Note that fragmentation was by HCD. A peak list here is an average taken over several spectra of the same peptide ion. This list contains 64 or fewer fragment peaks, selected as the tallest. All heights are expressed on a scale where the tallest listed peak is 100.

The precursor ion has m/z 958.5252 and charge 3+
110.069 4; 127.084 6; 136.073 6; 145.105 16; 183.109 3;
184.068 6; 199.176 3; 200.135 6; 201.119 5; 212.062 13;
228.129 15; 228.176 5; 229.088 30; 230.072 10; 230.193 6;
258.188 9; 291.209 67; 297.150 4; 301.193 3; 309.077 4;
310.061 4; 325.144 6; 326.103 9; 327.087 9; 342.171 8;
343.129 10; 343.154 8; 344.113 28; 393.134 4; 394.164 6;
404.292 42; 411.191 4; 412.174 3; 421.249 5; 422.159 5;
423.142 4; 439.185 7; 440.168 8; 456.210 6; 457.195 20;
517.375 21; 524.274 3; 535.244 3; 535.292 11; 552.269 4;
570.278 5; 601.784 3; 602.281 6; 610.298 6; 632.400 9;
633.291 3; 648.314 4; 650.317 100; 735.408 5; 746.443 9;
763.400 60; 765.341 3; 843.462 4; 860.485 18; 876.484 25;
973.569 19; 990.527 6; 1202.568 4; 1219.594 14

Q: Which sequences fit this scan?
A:
* [iTRAQ4plex]-IYNDIINNDIINNNIINNDIIK[iTRAQ4plex], secure

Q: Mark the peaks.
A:
136.073  immonium Y
145.105  tag ion
200.135  IN-CO internal
228.129  IN internal
229.088  NN internal
230.072  ND internal
230.193  a1
258.188  b1
291.209  y1
342.171  INN internal
343.129  NNN internal
343.154  NDI internal
344.113  NND internal
393.134  YND internal
404.292  y2
421.249  b2
456.210  INNN internal
457.195  INND internal
517.375  y3
535.292  b3
632.400  y4
633.291  b4-NH3
650.317  b4
735.408  a5
746.443  y5
763.400  b5
843.462  y6-NH3
860.485  y6
876.484  b6
973.569  y7
990.527  b7
1202.568  b9-NH3
1219.594  b9

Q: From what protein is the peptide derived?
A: Metacaspase-3 (MCA3, Q8ILT4), residues 1119 to 1140.

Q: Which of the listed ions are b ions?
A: b1, b2, b3, b4, b5, b6, b7 and b9.

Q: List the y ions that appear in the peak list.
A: y1, y2, y3, y4, y5, y6 and y7.

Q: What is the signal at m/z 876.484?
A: mz=876.484; ion=b6; description=the first 6 residues (IYNDII), charge 1+